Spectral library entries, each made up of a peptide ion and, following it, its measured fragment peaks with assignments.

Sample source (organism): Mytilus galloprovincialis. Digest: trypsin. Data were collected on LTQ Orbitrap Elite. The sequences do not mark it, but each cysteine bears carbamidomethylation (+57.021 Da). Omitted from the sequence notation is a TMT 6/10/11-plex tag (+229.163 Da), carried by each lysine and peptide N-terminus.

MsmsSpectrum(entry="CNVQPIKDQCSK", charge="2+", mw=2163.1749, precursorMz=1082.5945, ms2=[(140.927,0.04),(176.117,0.04),(186.153,0.04),(188.159,0.05),(230.170,0.91,"whole tag"),(253.242,0.67),(253.254,0.63),(255.249,0.97),(255.261,0.81),(257.255,0.74),(259.261,0.44),(259.274,0.81),(349.305,0.05),(360.475,0.04),(362.206,0.11,"a1"),(376.276,0.06,"y1"),(390.200,0.27,"b1"),(444.288,1.00),(444.315,0.09),(445.787,0.09),(463.307,0.04,"y2"),(476.248,0.09,"a2"),(504.243,0.26,"b2"),(575.317,0.19,"a3"),(603.312,0.28,"b3"),(620.336,0.05),(623.335,0.06,"y3"),(683.423,0.10,"internal PIKD"),(702.839,0.04),(703.372,0.12,"a4"),(727.101,0.05),(731.370,0.41,"b4"),(734.369,0.08,"y4-NH3"),(751.398,0.27,"y4"),(762.329,0.06),(790.973,0.04),(793.463,0.04),(820.150,0.04),(866.419,0.05,"y5"),(887.130,0.04),(913.515,0.05),(1059.452,0.05),(1070.531,0.04),(1078.956,0.05),(1129.303,0.05),(1214.936,0.05),(1223.675,0.14,"y6"),(1242.579,0.05),(1256.644,0.05),(1277.699,0.05),(1279.697,0.08),(1327.718,0.05),(1382.390,0.05),(1408.587,0.05),(1433.803,0.20,"y8"),(1498.897,0.06),(1544.822,0.06),(1555.736,0.05),(1672.219,0.06),(1784.223,0.06),(1811.424,0.07),(1871.079,0.07),(1917.213,0.06),(1954.287,0.09)])
Confidence: 99%

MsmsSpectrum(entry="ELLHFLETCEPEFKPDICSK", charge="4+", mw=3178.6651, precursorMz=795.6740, ms2=[(110.071,1.00,"Imm-H"),(120.081,0.28,"Imm-F"),(199.108,0.06),(213.088,0.06),(225.100,0.04),(230.170,0.61,"whole tag"),(233.165,0.04),(252.817,0.04),(253.242,0.39),(253.254,0.53),(255.248,0.39),(255.261,0.23),(257.255,0.36),(259.262,0.35),(259.274,0.22),(261.268,0.34),(359.212,0.10,"b1"),(376.275,0.12,"y1"),(433.297,0.05),(463.309,0.05,"y2"),(472.296,0.26,"b2"),(474.239,0.18),(557.386,0.06,"a3"),(585.381,0.82,"b3"),(593.314,0.05),(621.309,0.13),(623.340,0.05,"y3"),(635.393,0.16),(722.441,0.40,"b4"),(731.429,0.06,"internal PEFK"),(732.420,0.05),(736.426,0.09,"y4"),(740.383,0.09),(748.474,0.15),(750.478,0.04),(768.376,0.10),(769.380,0.21),(840.469,0.06),(869.506,0.05,"b5"),(911.539,0.07),(948.499,0.21,"y6"),(1007.668,0.04),(1076.443,0.04),(1116.658,0.05),(1133.062,0.04),(1144.477,0.04),(1232.674,0.05),(1319.655,0.05),(1321.678,0.05),(1322.665,0.07),(1345.832,0.05),(1376.858,0.04),(1406.790,0.05),(1434.761,0.04),(1476.797,0.36),(1505.126,0.06),(1524.795,0.07),(1544.167,0.07),(1553.139,0.06),(1622.310,0.06),(1686.788,0.05),(1885.049,0.06),(1887.368,0.06),(1906.656,0.05)])
Confidence: 99%

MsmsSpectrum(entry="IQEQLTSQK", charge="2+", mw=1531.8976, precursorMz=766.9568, ms2=[(101.070,0.03,"Imm-Q"),(173.150,0.06),(176.159,0.02),(186.153,0.08),(188.160,0.05),(222.157,0.02),(229.166,0.03),(230.170,1.00,"whole tag"),(240.098,0.02),(253.241,0.84),(253.254,0.91),(255.248,0.64),(255.261,0.77),(257.255,0.54),(258.108,0.04),(259.262,0.29),(259.274,0.11),(261.268,0.32),(309.244,0.02),(315.259,0.25,"a1"),(330.270,0.02),(342.271,0.01),(343.254,0.25,"b1"),(349.305,0.03),(360.280,0.01),(369.140,0.04),(376.276,0.16,"y1"),(386.166,0.04,"internal QEQ"),(443.318,0.04,"a2"),(471.313,0.15,"b2"),(487.306,0.02,"y2-NH3"),(499.250,0.02,"internal QEQL"),(504.334,0.09,"y2"),(572.360,0.10,"a3"),(591.366,0.11,"y3"),(600.355,0.18,"b3"),(617.381,0.04),(692.414,0.16,"y4"),(700.419,0.10,"a4"),(728.414,0.24,"b4"),(805.498,0.08,"y5"),(813.503,0.05,"a5"),(841.499,0.14,"b5"),(914.544,0.03),(916.524,0.02,"y6-NH3"),(924.529,0.02,"b6-H2O"),(933.557,0.06,"y6"),(942.545,0.07,"b6"),(1011.552,0.02),(1029.566,0.02),(1062.599,0.04,"y7"),(1157.623,0.02),(1173.622,0.02,"y8-NH3"),(1175.633,0.02),(1190.657,0.06,"y8"),(1191.644,0.01),(1303.730,0.02),(1359.754,0.02),(1360.744,0.03),(1374.759,0.02),(1376.778,0.04),(1377.781,0.17),(1515.866,0.02),(1532.899,0.10,"precursor")])
Confidence: 99%

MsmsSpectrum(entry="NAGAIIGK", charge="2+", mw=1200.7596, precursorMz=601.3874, ms2=[(110.071,0.07),(132.142,0.02),(173.150,0.08),(175.119,0.02),(175.157,0.03),(186.153,0.07),(188.160,0.09),(200.103,0.02,"internal AGA"),(229.166,0.02),(229.186,0.02),(230.170,0.90,"whole tag"),(243.109,0.02),(247.197,0.05),(248.181,0.11),(251.247,0.70),(253.254,0.88),(255.248,0.92),(255.261,0.91),(257.255,0.64),(259.262,0.54),(259.274,0.56),(261.269,1.00),(273.212,0.02),(275.172,0.02),(314.146,0.02),(316.219,0.09,"a1"),(330.234,0.13,"y4^2"),(343.254,0.03),(344.213,0.24,"b1"),(351.312,0.07),(358.229,0.21),(376.276,0.11,"y1"),(387.256,0.14,"a2"),(415.250,0.64,"b2"),(433.297,0.23,"y2"),(444.278,0.02,"a3"),(472.272,0.17,"b3"),(486.324,0.57),(513.337,0.05),(514.319,0.82),(542.307,0.02),(543.309,0.43,"b4"),(546.381,0.19,"y3"),(556.329,0.02),(557.361,0.10),(571.339,0.02),(573.356,0.29),(583.341,0.02),(597.378,0.02),(625.368,0.02),(628.398,0.12,"a5"),(639.366,0.02,"b5-NH3"),(656.393,0.28,"b5"),(659.467,0.06,"y4"),(730.505,0.05,"y5"),(769.478,0.11,"b6"),(787.525,0.10,"y6"),(826.496,0.03,"b7"),(858.559,0.06,"y7"),(972.605,0.03),(1029.622,0.02),(1043.644,0.12),(1046.650,0.15),(1201.767,0.20,"precursor")])
Confidence: 98%

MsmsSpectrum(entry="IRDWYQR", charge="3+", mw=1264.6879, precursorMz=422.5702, ms2=[(101.070,0.08,"Imm-Q"),(112.087,0.16,"Imm-R-NH3"),(115.086,0.15),(116.070,0.17),(136.075,0.93,"Imm-Y"),(154.061,0.06),(158.092,0.12,"y1-NH3"),(159.092,0.84,"Imm-W"),(170.060,0.13),(175.119,0.76,"y1"),(181.097,0.13),(226.118,0.06),(227.103,0.10),(230.170,0.38,"whole tag"),(248.107,0.07),(248.181,0.11),(251.247,0.16),(253.241,0.27),(255.108,0.06),(255.248,0.18),(255.261,0.46),(259.186,0.07),(259.262,0.47),(259.274,1.00),(268.140,0.11),(269.125,0.14),(274.119,0.07,"internal DW-CO"),(286.151,0.31,"y2-NH3"),(292.129,0.11,"internal YQ"),(302.113,0.07,"internal DW"),(303.177,0.40,"y2"),(315.259,0.26,"a1"),(343.254,0.21,"b1"),(360.281,0.18),(449.214,0.10,"y3-NH3"),(454.332,0.06),(457.254,0.07),(466.241,0.67,"y3"),(482.328,0.15,"b2-NH3"),(499.355,0.12,"b2"),(525.371,0.15),(542.396,0.44),(546.284,0.06),(554.289,0.08),(597.355,0.60,"b3-NH3"),(614.381,0.79,"b3"),(652.320,0.43,"y4"),(688.431,0.07),(750.320,0.06,"y5-NH3"),(755.439,0.26),(767.347,0.29,"y5"),(772.466,0.22,"a4"),(778.399,0.10),(783.436,0.07,"b4-NH3"),(800.459,0.16,"b4"),(906.417,0.29,"y6-NH3"),(923.448,0.10,"y6"),(935.529,0.44),(980.551,0.10),(1036.532,0.11),(1108.564,0.33),(1110.574,0.15),(1167.595,0.09),(1265.692,0.24,"precursor")])
Confidence: 99%